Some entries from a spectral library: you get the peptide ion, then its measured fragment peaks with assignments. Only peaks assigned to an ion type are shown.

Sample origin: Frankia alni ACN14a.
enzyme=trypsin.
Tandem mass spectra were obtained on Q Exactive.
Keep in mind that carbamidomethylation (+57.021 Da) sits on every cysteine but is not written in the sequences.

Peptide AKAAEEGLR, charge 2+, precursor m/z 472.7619
    84.081[15] Imm-K-NH3
    112.088[7] Imm-R-NH3
    158.092[4] y1-NH3+
    175.119[34] y1+
    183.113[9] b2-NH3+
    200.140[32] b2+
    253.167[7] b3-H2O+
    271.176[8] b3+
    345.225[10] y3+
    428.730[4] y8-NH3++
    437.243[23] y8++
    674.349[35] y6+
    728.361[2] y7-NH3+
    745.384[100] y7+
Confidence: very high

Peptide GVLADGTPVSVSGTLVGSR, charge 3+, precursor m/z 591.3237
    129.102[43] a2+
    157.097[28] b2+
    157.134[11] internal LA-CO
    159.113[15] internal VS-CO
    169.134[26] internal PV-CO
    175.119[16] y1+
    185.129[9] internal LA
    187.108[8] internal VS
    187.143[4] internal TL-CO
    197.129[17] internal PV
    215.138[5] internal TL
    262.151[6] y2+
    266.149[12] internal PVS-H2O
    270.181[36] b3+
    284.160[10] internal PVS
    300.154[8] internal LAD
    302.146[5] y3-NH3+
    319.172[37] y3+
    341.218[6] b4+
    345.140[4] internal ADGT
    379.710[4] y8-H2O++
    401.213[4] y4-NH3+
    418.241[54] y4+
    470.259[4] internal PVSVS
    531.329[20] y5+
    570.821[11] y12-H2O++
    579.827[11] y12++
    596.302[16] b7-H2O+
    614.311[13] b7+
    632.373[16] y6+
    671.389[8] y7-H2O+
    689.396[59] y7+
    758.417[24] y8-H2O+
    776.427[100] y8+
    857.489[15] y9-H2O+
    875.497[15] y9+
    879.464[6] b10-H2O+
    897.469[5] b10+
    944.515[18] y10-H2O+
    962.527[48] y10+
    1140.637[9] y12-H2O+
    1158.647[21] y12+
Confidence: very high

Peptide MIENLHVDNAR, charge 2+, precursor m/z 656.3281
    102.055[3] Imm-E
    104.053[16] Imm-M
    110.072[29] Imm-H
    175.119[24] y1+
    200.139[3] internal NL-CO
    217.137[100] a2+
    228.134[3] internal NL
    243.133[3] internal IE
    245.132[34] b2+
    246.155[5] y2+
    251.149[3] internal LH
    356.179[27] y6++
    357.174[11] internal IEN
    360.199[31] y3+
    374.175[10] b3+
    412.718[8] y7++
    469.739[8] y8++
    475.225[29] y4+
    488.218[15] b4+
    525.259[23] y9-H2O++
    534.265[21] y9++
    574.294[50] y5+
    584.270[6] b5-NH3+
    590.808[13] y10++
    601.295[7] b5+
    647.315[7] prec-H2O++
    647.813[13] prec-NH3++
    693.335[3] y6-H2O+
    694.320[5] y6-NH3+
    711.354[89] y6+
    721.330[5] b6-NH3+
    738.353[7] b6+
    824.436[21] y7+
    938.483[24] y8+
    1050.488[8] y9-NH3+
    1067.525[43] y9+
Confidence: very high

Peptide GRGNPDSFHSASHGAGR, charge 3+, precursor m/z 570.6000
    120.081[12] Imm-F
    175.119[42] y1+
    360.199[13] y4+
    431.209[12] y9-H2O++
    440.210[14] y9++
    484.718[16] b9++
    497.255[14] y5+
    519.230[14] b10-H2O++
    528.234[9] b10++
    563.747[10] b11++
    564.593[37] prec-H2O+++
    584.287[37] y6+
    597.272[35] b6+
    655.325[50] y7+
    684.302[14] b7+
    742.360[100] y8+
    831.372[74] b8+
Confidence: very high

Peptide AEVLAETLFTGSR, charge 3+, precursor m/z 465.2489
    102.056[18] Imm-E
    120.081[87] Imm-F
    157.133[8] internal LA-CO
    158.093[7] y1-NH3+
    173.092[43] a2+
    175.119[19] y1+
    185.129[12] internal LA
    185.165[19] internal VL-CO
    187.144[10] internal TL-CO
    201.087[59] b2+
    210.614[4] y4++
    213.160[15] internal VL
    215.140[5] internal TL
    221.129[8] internal FT-CO
    229.120[4] internal EV
    245.125[4] y2-NH3+
    249.123[5] internal FT
    262.152[3] y2+
    275.144[6] y5-H2O++
    284.197[5] internal VLA
    300.156[29] b3+
    314.171[7] internal LAE
    319.173[39] y3+
    402.208[3] y4-H2O+
    403.195[5] y4-NH3+
    413.240[12] b4+
    415.219[3] internal LAET
    420.221[76] y4+
    456.282[4] a5+
    484.275[8] b5+
    549.279[12] y5-H2O+
    567.289[100] y5+
    613.321[4] b6+
    680.373[15] y6+
    696.357[6] b7-H2O+
    714.368[4] b7+
    763.414[6] y7-H2O+
    781.421[10] y7+
    892.453[5] y8-H2O+
    910.466[5] y8+
    963.489[7] y9-H2O+
    981.503[11] y9+
Confidence: very high

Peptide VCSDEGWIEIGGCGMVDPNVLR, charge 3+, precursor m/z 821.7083
    171.113[4] internal IG
    175.119[20] y1+
    215.140[8] internal IE-CO
    243.134[8] internal IE
    260.107[6] b2+
    275.082[6] internal GGC
    288.203[8] y2+
    299.688[3] y5++
    363.097[4] internal CSD
    581.347[3] y5-NH3+
    598.368[100] y5+
    713.397[26] y6+
    806.310[5] a7+
    812.464[24] y7+
    816.294[4] b7-H2O+
    834.305[13] b7+
    943.502[8] y8+
    947.389[7] b8+
    1000.524[25] y9+
    1076.430[8] b9+
    1160.558[5] y10+
    1217.576[8] y11+
    1274.599[21] y12+
    1387.687[4] y13+
Confidence: very high